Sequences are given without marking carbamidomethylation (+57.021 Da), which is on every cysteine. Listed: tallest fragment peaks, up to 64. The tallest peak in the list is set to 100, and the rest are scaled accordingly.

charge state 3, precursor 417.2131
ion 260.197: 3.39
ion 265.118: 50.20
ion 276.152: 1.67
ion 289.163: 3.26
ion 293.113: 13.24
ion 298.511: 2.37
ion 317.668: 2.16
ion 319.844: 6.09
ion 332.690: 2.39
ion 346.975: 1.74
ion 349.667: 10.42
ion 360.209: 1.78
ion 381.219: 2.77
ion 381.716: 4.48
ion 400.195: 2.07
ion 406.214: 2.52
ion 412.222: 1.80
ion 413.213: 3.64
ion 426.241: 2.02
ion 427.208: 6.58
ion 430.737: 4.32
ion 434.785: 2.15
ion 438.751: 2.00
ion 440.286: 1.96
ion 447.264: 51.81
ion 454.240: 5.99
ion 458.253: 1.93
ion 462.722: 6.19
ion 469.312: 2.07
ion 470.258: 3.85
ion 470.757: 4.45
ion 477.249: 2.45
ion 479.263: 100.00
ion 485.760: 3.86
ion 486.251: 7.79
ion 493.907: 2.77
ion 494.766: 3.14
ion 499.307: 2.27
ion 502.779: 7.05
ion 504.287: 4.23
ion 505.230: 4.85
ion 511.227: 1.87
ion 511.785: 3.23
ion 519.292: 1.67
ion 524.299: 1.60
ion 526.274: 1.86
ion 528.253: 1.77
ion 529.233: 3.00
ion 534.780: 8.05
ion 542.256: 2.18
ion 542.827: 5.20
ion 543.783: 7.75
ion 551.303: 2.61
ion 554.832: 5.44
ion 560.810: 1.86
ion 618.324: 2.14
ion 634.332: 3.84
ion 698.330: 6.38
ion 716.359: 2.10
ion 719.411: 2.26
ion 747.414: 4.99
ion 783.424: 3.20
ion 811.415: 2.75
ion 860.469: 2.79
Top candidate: YEPAREPM(+15.99)LK
Assignment confidence: 99%
Elemental formula: C55H88N14O17S; Calculated mass: 1248.6173 Da; Matched intensity: 65%; Backbone bonds with an ion: 5 of 9; From protein: Conserved domain protein (MXAN_3291, Q1D783); Protein's organism: Myxococcus xanthus; Precursor neutral mass: 1248.617 Da; Order not fixed by the main ion series: A4-E6, P7-M8, L9-K10
Fragment assignments: 260.197 -> y_2, 265.118 -> a_2, 293.113 -> b_2, 319.844 -> y_8^3, 430.737 -> y_7^2, 440.286 -> y_4-CH4SO, 447.264 -> y_8-CH4SO^2, 454.240 -> internal-EPAR, 470.258 -> y_8-H2O^2, 470.757 -> y_8-H2O^2 isotope, 479.263 -> y_8^2, 504.287 -> y_4, 511.785 -> y_9-CH4SO^2, 534.780 -> y_9-H2O^2, 543.783 -> y_9^2, 698.330 -> internal-PAREPM(+15.99), 860.469 -> y_7

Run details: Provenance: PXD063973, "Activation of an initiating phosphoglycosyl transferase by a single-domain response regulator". The biological source of the sample is Myxococcus xanthus DK 1622. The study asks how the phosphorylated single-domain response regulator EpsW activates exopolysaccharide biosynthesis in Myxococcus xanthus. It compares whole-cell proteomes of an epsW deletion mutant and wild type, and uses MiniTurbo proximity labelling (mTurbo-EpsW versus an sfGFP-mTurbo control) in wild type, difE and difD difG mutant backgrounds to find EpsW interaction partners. The sample: strain: DK1622 background; material: cells. Enzyme: trypsin. The spectra come from Orbitrap Exploris 480, and fragmentation was by HCD.